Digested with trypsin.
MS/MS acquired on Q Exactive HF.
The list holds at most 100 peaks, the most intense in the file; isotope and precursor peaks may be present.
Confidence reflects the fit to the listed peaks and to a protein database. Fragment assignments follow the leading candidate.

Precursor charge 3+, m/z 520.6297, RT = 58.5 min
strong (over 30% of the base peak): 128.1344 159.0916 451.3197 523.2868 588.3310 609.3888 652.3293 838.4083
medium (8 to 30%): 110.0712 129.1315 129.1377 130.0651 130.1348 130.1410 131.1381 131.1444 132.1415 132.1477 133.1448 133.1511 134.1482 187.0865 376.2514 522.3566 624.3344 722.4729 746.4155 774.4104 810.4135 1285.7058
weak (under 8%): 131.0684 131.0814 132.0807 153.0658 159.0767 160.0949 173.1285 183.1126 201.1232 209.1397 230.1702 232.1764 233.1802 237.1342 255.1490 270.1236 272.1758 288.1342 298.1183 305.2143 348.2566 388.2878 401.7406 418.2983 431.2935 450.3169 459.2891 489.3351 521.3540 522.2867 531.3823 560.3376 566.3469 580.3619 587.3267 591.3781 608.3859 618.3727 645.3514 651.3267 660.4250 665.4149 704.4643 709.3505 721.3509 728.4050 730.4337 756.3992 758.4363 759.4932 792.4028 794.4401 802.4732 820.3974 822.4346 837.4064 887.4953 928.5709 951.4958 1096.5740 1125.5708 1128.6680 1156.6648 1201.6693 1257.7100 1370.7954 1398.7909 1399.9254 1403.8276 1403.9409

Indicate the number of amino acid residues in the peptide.
The peptide is 8 residues long.

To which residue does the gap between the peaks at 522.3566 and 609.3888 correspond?
They sit 87.0322 apart, and that matches serine (S) (residue mass 87.0320).

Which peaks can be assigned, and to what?
451.3197 y(1) +K(tmtpro) | 522.3566 y(2) +A | 609.3888 y(3) +S | 722.4729 y(4) +I | 376.2514 b(1) +(tmtpro)-A | 523.2868 b(2) +M(ox) | 652.3293 b(3) +E | 838.4083 b(4) +W | 951.4958 b(5) +I | 591.3781 y(3)-H2O | 704.4643 y(4)-H2O | 459.2891 b(2)-CH4SO | 588.3310 b(3)-CH4SO | 774.4104 b(4)-CH4SO | 820.3974 b(4)-H2O | 887.4953 b(5)-CH4SO | 348.2566 a(1) | 624.3344 a(3) | 810.4135 a(4) | 131.0814 int(SA-CO) | 159.0767 int(SA) | 173.1285 int(IS-CO) | 183.1126 int(IS-H2O) | 201.1232 int(IS) | 159.0916 imm W | 305.2143 whole tag | 128.1344 tag reporter | 129.1315 tag reporter | 129.1377 tag reporter | 130.1348 tag reporter | 130.1410 tag reporter | 131.1381 tag reporter | 131.1444 tag reporter | 132.1415 tag reporter | 132.1477 tag reporter | 133.1448 tag reporter | 133.1511 tag reporter | 134.1482 tag reporter | 160.0949 imm W 13C

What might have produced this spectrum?
(tmtpro)-AM(ox)EWISAK(tmtpro)
Chance of being right: 99%
Further peaks fit a co-eluting peptide: (tmtpro)-ILEVHVDK(tmtpro)/3 at m/z 520.99, with 531.3823 b(2) | 566.3469 y(2) | 660.4250 b(3) | 665.4149 y(3) | 759.4932 b(4) | 802.4732 y(4)